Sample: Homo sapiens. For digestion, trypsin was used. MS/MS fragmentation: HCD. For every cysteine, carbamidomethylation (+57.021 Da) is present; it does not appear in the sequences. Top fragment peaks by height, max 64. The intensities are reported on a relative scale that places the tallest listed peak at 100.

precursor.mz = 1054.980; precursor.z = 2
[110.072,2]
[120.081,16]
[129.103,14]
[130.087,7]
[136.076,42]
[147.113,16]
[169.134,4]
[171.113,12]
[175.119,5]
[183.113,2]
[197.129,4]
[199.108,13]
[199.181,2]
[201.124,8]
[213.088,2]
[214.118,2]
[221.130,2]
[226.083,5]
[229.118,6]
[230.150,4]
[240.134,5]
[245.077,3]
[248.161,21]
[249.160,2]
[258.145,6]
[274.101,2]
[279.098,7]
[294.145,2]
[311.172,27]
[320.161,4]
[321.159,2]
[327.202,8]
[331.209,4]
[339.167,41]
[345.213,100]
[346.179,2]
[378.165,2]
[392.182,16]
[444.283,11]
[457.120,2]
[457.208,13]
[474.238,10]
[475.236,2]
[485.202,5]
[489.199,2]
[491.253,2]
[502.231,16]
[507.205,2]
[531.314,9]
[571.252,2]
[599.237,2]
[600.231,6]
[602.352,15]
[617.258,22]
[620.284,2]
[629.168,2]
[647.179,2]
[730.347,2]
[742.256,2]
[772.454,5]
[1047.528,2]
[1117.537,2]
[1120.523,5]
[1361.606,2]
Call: Q[+0.9840]NLYDLDEDDDGIASVPTK
Confidence: strong
Not ruled out: QN[+0.9840]LYDLDEDDDGIASVPTK (very weak)
Mods: deamidation on Q1
Formula: C89H137N21O38
Theoretical neutral mass: 2107.9433 Da
Share of listed intensity explained: 76%
Species: Homo sapiens
Observed mass: 2107.945 Da
Annotation for the first candidate: y(1) (147.113), y(2) (248.161), y(3) (345.213), y(4) (444.283), y(5) (531.314), y(6) (602.352), y(8) (772.454), y(11) (1117.537), y(13) (1361.606), y(1)-18 (129.103), y(1)-17 (130.087), y(2)-18 (230.150), y(3)-18 (327.202), b(2)-18 (226.083), b(3)-18 (339.167), b(4)-18 (502.231), b(5)-18 (617.258), b(6)-18 (730.347), internal VP-28 (169.134), internal GI (171.113), internal VP (197.129), internal PT (199.108), internal DL-28 (201.124), internal DL (229.118), internal ASV-18 (240.134), internal DE (245.077), internal ASV (258.145), internal YD (279.098), internal LYD (392.182), internal YDLD (507.205), imm. Y (136.076)